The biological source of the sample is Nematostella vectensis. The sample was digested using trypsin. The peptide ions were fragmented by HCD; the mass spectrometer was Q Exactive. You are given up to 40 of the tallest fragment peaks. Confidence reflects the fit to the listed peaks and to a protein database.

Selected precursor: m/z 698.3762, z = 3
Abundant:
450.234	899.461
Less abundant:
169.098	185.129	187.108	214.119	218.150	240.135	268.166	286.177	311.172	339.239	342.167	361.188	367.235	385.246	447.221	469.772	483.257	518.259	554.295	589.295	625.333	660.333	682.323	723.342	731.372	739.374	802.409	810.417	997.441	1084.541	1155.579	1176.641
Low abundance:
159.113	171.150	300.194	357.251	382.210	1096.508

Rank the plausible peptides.
* LATVPTGGAVAAGGAPAAAAAGGDAK (secure)

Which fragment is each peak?
899.461 is y11, 450.234 is y11 2+, 268.166 is b3-H2O, 731.372 is y9, 367.235 is b4-H2O, 169.098 is internal AP, 660.333 is y8, 589.295 is y7, 240.135 is internal APA, 518.259 is y6, 286.177 is b3, 447.221 is y5, 802.409 is y10, 218.150 is y2, 1084.541 is y14, 185.129 is b2, 214.119 is internal AAA, 483.257 is internal PTGGAV, 311.172 is internal APAA, 1155.579 is y15, 385.246 is b4, 1176.641 is b15-H2O, 382.210 is internal PAAAA, 357.251 is a4

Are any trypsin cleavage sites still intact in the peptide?
Missed sites: 0.

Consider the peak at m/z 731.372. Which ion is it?
Ion: y9. m/z: 731.372. Corresponds to the last 9 residues (AAAAGGDAK), charge 1+.

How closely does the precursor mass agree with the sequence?
From the calculated m/z, 698.3710, an error of +7.4 ppm follows.

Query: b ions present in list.
b2, b3 and b4.